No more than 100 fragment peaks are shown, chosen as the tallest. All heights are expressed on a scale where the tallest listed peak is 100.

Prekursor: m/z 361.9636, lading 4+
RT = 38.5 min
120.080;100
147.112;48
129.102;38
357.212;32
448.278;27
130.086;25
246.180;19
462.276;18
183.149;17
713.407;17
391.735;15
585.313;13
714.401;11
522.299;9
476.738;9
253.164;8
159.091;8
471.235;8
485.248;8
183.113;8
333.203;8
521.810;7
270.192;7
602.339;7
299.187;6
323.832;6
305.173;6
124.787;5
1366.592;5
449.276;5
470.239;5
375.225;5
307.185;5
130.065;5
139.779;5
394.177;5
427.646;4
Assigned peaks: [(120.080, "F immonium"), (129.102, "y1-H2O"), (130.086, "y1-NH3"), (147.112, "y1"), (159.091, "W immonium"), (246.180, "y2"), (253.164, "b2-NH3"), (270.192, "b2"), (357.212, "b5²⁺"), (375.225, "y3"), (462.276, "b7²⁺"), (522.299, "y4"), (585.313, "b4"), (713.407, "b5")]
What it could be:
1. LRWEKPLFEVK [almost certain, 99%]
Modified residues: none
Mass error: +1.0 ppm
Taxon: Caenorhabditis elegans
Residues the ladder does not order: L1-R2, W3-E4, P6-L7

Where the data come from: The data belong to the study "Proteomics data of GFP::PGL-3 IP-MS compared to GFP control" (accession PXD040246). The sample was taken from Caenorhabditis elegans. Recorded for this sample: material: embryos; treatment: heat stress (26 °C); extract: GFP-Trap immunoprecipitation. Digestion was done with trypsin. Acquisition details: instrument Orbitrap Exploris 480, fragmentation HCD.